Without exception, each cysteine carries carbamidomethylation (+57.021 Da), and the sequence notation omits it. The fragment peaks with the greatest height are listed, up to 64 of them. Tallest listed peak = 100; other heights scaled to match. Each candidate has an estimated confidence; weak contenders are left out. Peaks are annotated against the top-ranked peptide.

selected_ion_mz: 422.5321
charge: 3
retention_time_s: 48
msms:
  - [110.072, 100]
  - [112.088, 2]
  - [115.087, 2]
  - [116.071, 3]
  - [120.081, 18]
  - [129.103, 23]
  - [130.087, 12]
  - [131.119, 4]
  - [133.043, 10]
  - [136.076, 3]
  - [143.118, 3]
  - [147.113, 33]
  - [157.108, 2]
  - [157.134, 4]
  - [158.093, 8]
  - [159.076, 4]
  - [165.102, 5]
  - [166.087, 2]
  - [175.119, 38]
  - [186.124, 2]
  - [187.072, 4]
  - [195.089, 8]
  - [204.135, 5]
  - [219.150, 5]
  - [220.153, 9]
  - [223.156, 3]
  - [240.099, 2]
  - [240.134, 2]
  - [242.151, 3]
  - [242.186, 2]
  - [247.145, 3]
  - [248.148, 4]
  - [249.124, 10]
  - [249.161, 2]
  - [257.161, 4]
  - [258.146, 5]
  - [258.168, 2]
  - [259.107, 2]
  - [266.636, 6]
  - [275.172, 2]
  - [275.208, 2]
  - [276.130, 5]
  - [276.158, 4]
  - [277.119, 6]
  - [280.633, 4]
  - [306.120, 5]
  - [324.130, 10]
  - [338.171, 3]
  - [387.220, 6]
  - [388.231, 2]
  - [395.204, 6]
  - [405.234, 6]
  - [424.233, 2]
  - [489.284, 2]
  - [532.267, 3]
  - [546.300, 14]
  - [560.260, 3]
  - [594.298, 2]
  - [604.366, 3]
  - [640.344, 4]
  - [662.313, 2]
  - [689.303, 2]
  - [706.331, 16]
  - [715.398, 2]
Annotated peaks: 110.072 -> H immonium; 112.088 -> R-17 immonium; 133.043 -> C(cam) immonium; 157.108 -> y1-18; 158.093 -> y1-17; 159.076 -> internal GT; 175.119 -> y1; 187.072 -> internal GE; 195.089 -> b2; 257.161 -> y2-17; 258.168 -> y2-17+i; 280.633 -> b5(2+); 306.120 -> b3-18; 324.130 -> b3; 388.231 -> y3; 489.284 -> y4; 532.267 -> a5; 546.300 -> y5; 560.260 -> b5; 689.303 -> y6-17; 706.331 -> y6
Top candidate: HGEVHCGTNVR
Estimated confidence: almost certain, 99%
PTMs: only the fixed ones; Chemical formula: C50H80N20O17S; Theoretical neutral mass: 1264.5731 Da; Error: +1.1 ppm; Matched intensity: 51%; Cleavages seen: 7 of 10; Measured neutral mass: 1264.574 Da; Order not fixed by the main ion series: H1-G2, V4-H5, N9-V10

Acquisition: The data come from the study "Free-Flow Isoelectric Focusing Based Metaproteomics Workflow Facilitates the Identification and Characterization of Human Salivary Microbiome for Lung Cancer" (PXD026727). The protein sample was treated with trypsin for digestion. Fragmentation was carried out by HCD, with Q Exactive Plus as the instrument.